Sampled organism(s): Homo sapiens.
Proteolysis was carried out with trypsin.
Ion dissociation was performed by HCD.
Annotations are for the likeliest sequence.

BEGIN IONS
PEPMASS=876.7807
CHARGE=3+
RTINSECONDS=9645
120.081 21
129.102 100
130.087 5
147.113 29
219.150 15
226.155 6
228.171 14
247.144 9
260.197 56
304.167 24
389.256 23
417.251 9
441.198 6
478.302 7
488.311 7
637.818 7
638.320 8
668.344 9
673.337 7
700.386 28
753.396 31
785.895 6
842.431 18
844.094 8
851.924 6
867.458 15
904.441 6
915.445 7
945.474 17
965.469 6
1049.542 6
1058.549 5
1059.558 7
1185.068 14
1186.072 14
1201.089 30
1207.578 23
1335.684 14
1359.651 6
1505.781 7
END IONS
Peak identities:
mz,ion
147.113,y1
260.197,y2
488.311,y4
700.386,y6
1058.549,y9
1359.651,y12
842.431,y15^2+
1049.542,y19^2+
1201.089,y22^2+
228.171,b2
945.474,b9
785.895,b15^2+
915.445,b17^2+
1185.068,b22^2+
129.102,y1-H2O
130.087,y1-NH3
441.198,internal-PDLD
1059.558,y9 isotope
Proposed sequence: VKGDMDVSLPKVEGDMQVPDLDIK
Probability: 90%
Elemental formula: C113H190N28O39S2
Calculated mass: 2627.3186 Da
Mass error: +0.6 ppm
Share of listed intensity explained: 57%
Source protein: Neuroblast differentiation-associated protein AHNAK (AHNAK, Q09666)
Taxon: Homo sapiens
Measured neutral mass: 2627.320 Da
Order not shown by the fragments: V1-K2, G3-M5, D6-L9, P10-V12, E13-D15, M16-Q17, P19-D20, L21-D22